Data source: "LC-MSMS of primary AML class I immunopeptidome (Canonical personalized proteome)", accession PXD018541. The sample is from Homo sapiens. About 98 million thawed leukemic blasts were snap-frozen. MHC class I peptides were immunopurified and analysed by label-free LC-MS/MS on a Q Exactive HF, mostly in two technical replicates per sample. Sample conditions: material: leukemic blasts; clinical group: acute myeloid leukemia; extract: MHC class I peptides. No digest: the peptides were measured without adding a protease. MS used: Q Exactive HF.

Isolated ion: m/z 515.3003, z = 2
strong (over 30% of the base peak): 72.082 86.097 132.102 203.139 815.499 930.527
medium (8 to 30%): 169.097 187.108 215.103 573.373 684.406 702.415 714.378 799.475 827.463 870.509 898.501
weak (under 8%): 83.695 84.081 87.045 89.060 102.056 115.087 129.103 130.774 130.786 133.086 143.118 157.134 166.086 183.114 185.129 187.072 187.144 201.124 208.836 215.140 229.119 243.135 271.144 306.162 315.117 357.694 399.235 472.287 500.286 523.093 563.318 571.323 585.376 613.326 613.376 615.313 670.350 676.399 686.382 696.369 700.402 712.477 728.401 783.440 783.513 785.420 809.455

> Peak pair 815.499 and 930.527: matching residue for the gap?
The observed gap, 115.028, agrees with the residue mass of aspartate (D), 115.027.

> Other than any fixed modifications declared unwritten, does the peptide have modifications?
Negative.

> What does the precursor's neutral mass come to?
It comes to 1028.586 Da, via (m/z − 1.00728) × 2.

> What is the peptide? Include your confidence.
VDLERTIAL (99%)

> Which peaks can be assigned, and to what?
132.102	y1
203.139	y2
573.373	y5
702.415	y6
815.499	y7
930.527	y8
215.103	b2
613.326	b5
714.378	b6
357.694	b6 2+
827.463	b7
898.501	b8
185.129	y2-H2O
684.406	y6-H2O
696.369	b6-H2O
809.455	b7-H2O
187.108	a2
686.382	a6
870.509	a8
187.144	internal TI-CO
201.124	internal DL-CO
215.140	internal TI
229.119	internal DL
243.135	internal LE
399.235	internal LER
500.286	internal LERT
72.082	imm V
86.097	imm L/I
102.056	imm E

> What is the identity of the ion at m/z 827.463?
The ion b7 gives the peak at m/z 827.463; it corresponds to the first 7 residues (VDLERTI), charge 1+.

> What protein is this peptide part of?
Probable E3 ubiquitin-protein ligase HERC1 (HERC1, Q15751), residues 1139 to 1147.